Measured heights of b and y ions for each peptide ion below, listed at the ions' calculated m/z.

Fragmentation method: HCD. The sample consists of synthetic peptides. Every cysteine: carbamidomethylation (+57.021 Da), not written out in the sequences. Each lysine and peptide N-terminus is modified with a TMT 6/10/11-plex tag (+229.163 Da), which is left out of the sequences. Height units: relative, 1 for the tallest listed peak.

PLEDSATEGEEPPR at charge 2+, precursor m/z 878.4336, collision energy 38
175.119 : 0.26 "y1"
272.172 : 0.05 "y2"
369.224 : 1.00 "y3"
440.307 : 0.13 "b2"
498.267 : 0.16 "y4"
569.350 : 0.14 "b3"
684.377 : 0.34 "b4"
771.409 : 0.07 "b5"
813.374 : 0.03 "y7"
842.446 : 0.10 "b6"
914.421 : 0.03 "y8"
943.493 : 0.06 "b7"
985.458 : 0.03 "y9"
1072.491 : 0.30 "y10"
1129.557 : 0.05 "b9"
1187.517 : 0.07 "y11"
1258.600 : 0.10 "b10"
1316.560 : 0.05 "y12"
1387.643 : 0.10 "b11"
1429.644 : 0.02 "y13"

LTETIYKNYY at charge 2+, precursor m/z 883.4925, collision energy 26
343.254 : 0.32 "b1"
444.302 : 0.11 "b2"
573.345 : 0.24 "b3"
654.402 : 0.40 "b7^2+"
674.392 : 0.15 "b4"
711.424 : 0.51 "b8^2+"
787.476 : 0.25 "b5"
792.956 : 1.00 "b9^2+"
816.445 : 0.19 "y4"
950.540 : 0.14 "b6"
979.509 : 0.31 "y5"
1092.593 : 0.11 "y6"
1193.640 : 0.23 "y7"
1322.683 : 0.11 "y8"
1423.731 : 0.34 "y9"

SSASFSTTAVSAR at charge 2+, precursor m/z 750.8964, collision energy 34
175.119 : 1.00 "y1"
246.156 : 0.13 "y2"
317.202 : 0.71 "b1"
333.188 : 0.23 "y3"
404.234 : 0.45 "b2"
432.257 : 0.11 "y4"
475.271 : 0.45 "b3"
503.294 : 0.12 "y5"
562.303 : 0.39 "b4"
604.341 : 0.12 "y6"
705.389 : 0.15 "y7"
709.372 : 0.32 "b5"
792.421 : 0.32 "y8"
796.404 : 0.21 "b6"
897.452 : 0.14 "b7"
939.489 : 0.21 "y9"
998.499 : 0.17 "b8"
1026.521 : 0.37 "y10"
1069.536 : 0.29 "b9"
1097.559 : 0.21 "y11"
1168.605 : 0.25 "b10"
1184.591 : 0.35 "y12"
1255.637 : 0.10 "b11"
1326.674 : 0.13 "b12"

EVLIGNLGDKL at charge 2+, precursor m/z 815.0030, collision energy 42
359.213 : 1.00 "b1"
458.281 : 0.87 "b2"
489.360 : 0.66 "y2"
571.365 : 0.80 "b3"
604.387 : 0.06 "y3"
661.408 : 0.19 "y4"
684.449 : 0.22 "b4"
741.471 : 0.11 "b5"
774.492 : 0.09 "y5"
855.514 : 0.12 "b6"
888.535 : 0.04 "y6"
945.557 : 0.22 "y7"
968.598 : 0.04 "b7"
1025.619 : 0.02 "b8"
1058.641 : 0.09 "y8"
1140.646 : 0.07 "b9"
1171.725 : 0.05 "y9"
1270.793 : 0.03 "y10"

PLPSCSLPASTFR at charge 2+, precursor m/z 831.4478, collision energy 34
175.119 : 0.34 "y1"
322.187 : 0.05 "y2"
327.223 : 0.09 "b1"
423.235 : 0.04 "y3"
440.307 : 1.00 "b2"
510.267 : 0.05 "y4"
611.798 : 0.03 "y11^2+"
624.392 : 0.04 "b4"
678.357 : 0.21 "y6"
784.422 : 0.03 "b5"
791.441 : 0.07 "y7"
871.455 : 0.22 "b6"
878.473 : 0.08 "y8"
984.539 : 0.29 "b7"
1038.504 : 0.03 "y9"
1125.536 : 0.07 "y10"
1152.628 : 0.04 "b9"
1222.589 : 0.83 "y11"
1239.661 : 0.03 "b10"
1335.673 : 0.06 "y12"

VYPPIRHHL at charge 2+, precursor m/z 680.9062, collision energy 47
269.161 : 0.57 "y2"
329.239 : 1.00 "b1"
406.220 : 0.19 "y3"
478.300 : 0.06 "b6^2+"
492.302 : 0.85 "b2"
562.321 : 0.06 "y4"
589.355 : 0.09 "b3"
772.458 : 0.11 "y6"
869.510 : 0.23 "y7"
1032.574 : 0.08 "y8"

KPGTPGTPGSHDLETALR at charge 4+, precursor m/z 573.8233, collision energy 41
175.119 : 0.49 "y1"
288.203 : 0.05 "y2"
294.218 : 0.22 "b1^2+"
342.744 : 0.01 "b2^2+"
359.240 : 0.10 "y3"
371.255 : 0.10 "b3^2+"
421.779 : 0.60 "b4^2+"
460.288 : 0.43 "y4"
477.754 : 0.20 "y8^2+"
484.248 : 0.01 "y14^3+"
492.617 : 0.06 "b11^3+"
498.816 : 0.68 "b6^2+"
521.270 : 0.05 "y9^2+"
530.960 : 0.39 "b12^3+"
549.340 : 1.00 "b7^2+"
568.654 : 0.03 "b13^3+"
587.428 : 0.46 "b1"
589.330 : 0.44 "y5"
597.866 : 0.03 "b8^2+"
598.307 : 0.19 "y11^2+"
611.668 : 0.03 "b14^3+"
626.377 : 0.47 "b9^2+"
648.831 : 0.01 "y12^2+"
669.893 : 0.34 "b10^2+"
702.414 : 0.77 "y6"
725.868 : 0.02 "y14^2+"
741.502 : 0.04 "b3"
795.936 : 0.02 "b12^2+"
817.441 : 0.86 "y7"
842.550 : 0.14 "b4"
954.500 : 0.10 "y8"
996.624 : 0.03 "b6"
1041.532 : 0.06 "y9"
1097.672 : 0.08 "b7"
1098.554 : 0.10 "y10"
1195.607 : 0.14 "y11"
1353.676 : 0.01 "y13"
1450.729 : 0.01 "y14"

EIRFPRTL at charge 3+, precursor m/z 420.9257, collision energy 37
132.102 : 0.13 "y1"
233.150 : 0.08 "y2"
243.655 : 0.06 "y4^2+"
314.703 : 0.56 "b3^2+"
359.213 : 1.00 "b1"
388.237 : 0.23 "b4^2+"
389.251 : 0.07 "y3"
395.240 : 0.59 "y6^2+"
436.763 : 0.05 "b5^2+"
451.782 : 0.44 "y7^2+"
472.297 : 0.25 "b2"
486.303 : 0.60 "y4"
514.814 : 0.02 "b6^2+"
628.398 : 0.03 "b3"
633.372 : 0.25 "y5"
872.519 : 0.01 "b5"

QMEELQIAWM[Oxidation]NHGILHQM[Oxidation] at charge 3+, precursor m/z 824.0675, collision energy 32
166.053 : 0.08 "y1"
294.112 : 0.39 "y2"
358.229 : 0.17 "b1"
426.213 : 0.13 "y7^2+"
431.171 : 0.51 "y3"
489.269 : 0.09 "b2"
544.255 : 0.14 "y4"
618.312 : 0.19 "b3"
649.792 : 0.11 "y10^2+"
685.311 : 0.12 "y11^2+"
714.360 : 0.43 "y6"
747.354 : 0.88 "b4"
851.419 : 0.17 "y7"
860.439 : 0.47 "b5"
907.432 : 0.23 "b13^2+"
963.974 : 0.21 "b14^2+"
965.462 : 0.19 "y8"
988.497 : 1.00 "b6"
1020.516 : 0.25 "b15^2+"
1089.045 : 0.09 "b16^2+"
1101.581 : 0.27 "b7"
1112.498 : 0.10 "y9"
1172.618 : 0.26 "b8"

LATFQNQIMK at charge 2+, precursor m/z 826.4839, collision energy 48
343.254 : 1.00 "b1"
376.276 : 0.49 "y1"
414.291 : 0.79 "b2"
507.316 : 0.29 "y2"
515.339 : 0.56 "b3"
620.400 : 0.08 "y3"
662.407 : 0.17 "b4"
748.459 : 0.03 "y4"
790.466 : 0.13 "b5"
904.509 : 0.07 "b6"
1032.568 : 0.03 "b7"

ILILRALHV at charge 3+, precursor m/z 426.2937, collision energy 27
118.086 : 0.08 "y1"
255.145 : 0.06 "y2"
343.254 : 0.02 "b1"
419.807 : 0.04 "b5^2+"
439.266 : 0.01 "y4"
455.326 : 0.08 "b6^2+"
456.338 : 0.06 "b2"
511.868 : 1.00 "b7^2+"
569.422 : 0.03 "b3"
580.397 : 0.74 "b8^2+"
708.452 : 0.01 "y6"

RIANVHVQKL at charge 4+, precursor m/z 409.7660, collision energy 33
132.102 : 0.05 "y1"
193.639 : 0.02 "b1^2+"
307.526 : 0.15 "b6^3+"
309.213 : 0.02 "y3^2+"
340.549 : 0.02 "b7^3+"
342.721 : 0.14 "b4^2+"
358.747 : 0.02 "y4^2+"
383.235 : 0.12 "b8^3+"
392.256 : 0.41 "b5^2+"
427.276 : 0.02 "y5^2+"
460.785 : 1.00 "b6^2+"
489.360 : 0.40 "y2"
502.321 : 0.02 "b9^3+"
510.319 : 0.14 "b7^2+"
533.832 : 0.03 "y7^2+"
574.349 : 0.05 "b8^2+"
617.418 : 0.31 "y3"
684.435 : 0.04 "b4"
716.487 : 0.07 "y4"
783.504 : 0.18 "b5"

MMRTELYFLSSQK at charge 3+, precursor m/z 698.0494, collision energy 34
252.671 : 0.04 "y2^2+"
296.187 : 0.05 "y3^2+"
324.680 : 0.06 "b3^2+"
339.703 : 0.02 "y4^2+"
361.211 : 0.03 "b1"
375.204 : 0.03 "b4^2+"
376.276 : 0.53 "y1"
396.245 : 0.03 "y5^2+"
439.725 : 0.33 "b5^2+"
492.251 : 0.02 "b2"
496.267 : 0.14 "b6^2+"
504.334 : 0.25 "y2"
577.799 : 0.45 "b7^2+"
591.366 : 0.59 "y3"
651.333 : 0.74 "b8^2+"
678.398 : 1.00 "y4"
707.875 : 0.49 "b9^2+"
751.391 : 0.24 "b10^2+"
791.482 : 0.32 "y5"
794.907 : 0.07 "b11^2+"
858.936 : 0.07 "b12^2+"
866.469 : 0.03 "y12^2+"
878.443 : 0.05 "b5"
938.551 : 0.14 "y6"
991.527 : 0.05 "b6"
1101.614 : 0.04 "y7"
1154.590 : 0.07 "b7"
1214.698 : 0.03 "y8"
1301.658 : 0.05 "b8"